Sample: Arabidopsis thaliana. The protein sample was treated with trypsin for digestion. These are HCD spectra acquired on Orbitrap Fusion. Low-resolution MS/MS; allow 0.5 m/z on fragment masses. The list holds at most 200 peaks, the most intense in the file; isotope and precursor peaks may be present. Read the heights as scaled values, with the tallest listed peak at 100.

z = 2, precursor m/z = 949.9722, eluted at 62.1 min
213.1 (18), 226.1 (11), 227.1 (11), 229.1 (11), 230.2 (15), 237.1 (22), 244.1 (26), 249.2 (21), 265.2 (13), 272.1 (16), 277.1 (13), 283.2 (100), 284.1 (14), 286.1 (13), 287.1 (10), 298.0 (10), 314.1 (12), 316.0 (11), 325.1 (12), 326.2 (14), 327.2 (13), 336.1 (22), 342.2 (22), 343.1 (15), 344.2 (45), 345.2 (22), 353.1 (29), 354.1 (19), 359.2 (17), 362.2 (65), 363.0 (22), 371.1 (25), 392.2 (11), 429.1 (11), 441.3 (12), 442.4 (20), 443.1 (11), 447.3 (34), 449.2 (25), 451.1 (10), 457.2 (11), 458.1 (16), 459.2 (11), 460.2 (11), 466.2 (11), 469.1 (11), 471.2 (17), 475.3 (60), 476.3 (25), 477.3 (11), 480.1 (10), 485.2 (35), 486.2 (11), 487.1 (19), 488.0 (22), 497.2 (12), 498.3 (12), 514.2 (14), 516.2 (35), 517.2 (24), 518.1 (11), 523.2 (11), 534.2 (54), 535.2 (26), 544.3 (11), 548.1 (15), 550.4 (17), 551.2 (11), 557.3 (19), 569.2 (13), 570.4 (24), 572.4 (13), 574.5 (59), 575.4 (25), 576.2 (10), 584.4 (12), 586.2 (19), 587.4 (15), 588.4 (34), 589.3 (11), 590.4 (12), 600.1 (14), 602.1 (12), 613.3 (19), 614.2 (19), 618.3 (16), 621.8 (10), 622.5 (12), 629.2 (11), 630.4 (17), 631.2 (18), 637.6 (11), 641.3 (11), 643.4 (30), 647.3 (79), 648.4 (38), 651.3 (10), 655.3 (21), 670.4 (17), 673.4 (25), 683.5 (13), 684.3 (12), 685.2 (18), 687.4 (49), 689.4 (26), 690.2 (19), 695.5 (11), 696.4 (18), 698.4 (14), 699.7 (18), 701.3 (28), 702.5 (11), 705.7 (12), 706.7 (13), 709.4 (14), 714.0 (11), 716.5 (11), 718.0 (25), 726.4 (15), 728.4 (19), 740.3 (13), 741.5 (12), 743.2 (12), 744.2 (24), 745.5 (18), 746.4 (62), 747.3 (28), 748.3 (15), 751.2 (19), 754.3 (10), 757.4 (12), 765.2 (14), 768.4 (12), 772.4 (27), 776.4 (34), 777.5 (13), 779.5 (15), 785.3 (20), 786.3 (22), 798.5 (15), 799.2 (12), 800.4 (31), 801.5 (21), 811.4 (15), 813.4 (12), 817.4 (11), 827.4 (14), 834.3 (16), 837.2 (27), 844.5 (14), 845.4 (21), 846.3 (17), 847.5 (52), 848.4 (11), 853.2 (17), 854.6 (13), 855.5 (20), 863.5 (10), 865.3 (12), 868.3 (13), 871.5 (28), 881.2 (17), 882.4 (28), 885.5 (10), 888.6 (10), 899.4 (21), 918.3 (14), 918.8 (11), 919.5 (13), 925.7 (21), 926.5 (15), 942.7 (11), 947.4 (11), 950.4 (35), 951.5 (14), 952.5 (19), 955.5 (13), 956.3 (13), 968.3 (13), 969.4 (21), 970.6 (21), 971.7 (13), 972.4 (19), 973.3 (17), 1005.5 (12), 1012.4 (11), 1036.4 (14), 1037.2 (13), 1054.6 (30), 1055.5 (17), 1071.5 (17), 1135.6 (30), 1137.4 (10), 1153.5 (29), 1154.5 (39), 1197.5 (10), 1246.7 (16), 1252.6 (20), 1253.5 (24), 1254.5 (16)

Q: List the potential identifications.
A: GDPTYLVVENDKTLATY [0.99]

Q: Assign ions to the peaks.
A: 283.2 y2, 696.4 y6, 811.4 y7, 1054.6 y9, 1252.6 y11, 371.1 b4, 534.2 b5, 647.3 b6, 746.4 b7, 845.4 b8, 353.1 b4-H2O, 516.2 b5-H2O, 728.4 b7-H2O, 1071.5 b10-NH3, 535.2 b5 iso1, 648.4 b6 iso1, 747.3 b7 iso1, 1055.5 y9 iso1

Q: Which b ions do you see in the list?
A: b4, b5, b6, b7 and b8.

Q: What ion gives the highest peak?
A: The annotation at m/z 283.2 is y2, which stands for the last 2 residues (TY), charge 1+.

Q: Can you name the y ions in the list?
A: y2, y6, y7, y9 and y11.

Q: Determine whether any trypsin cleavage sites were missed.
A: 1: after K12.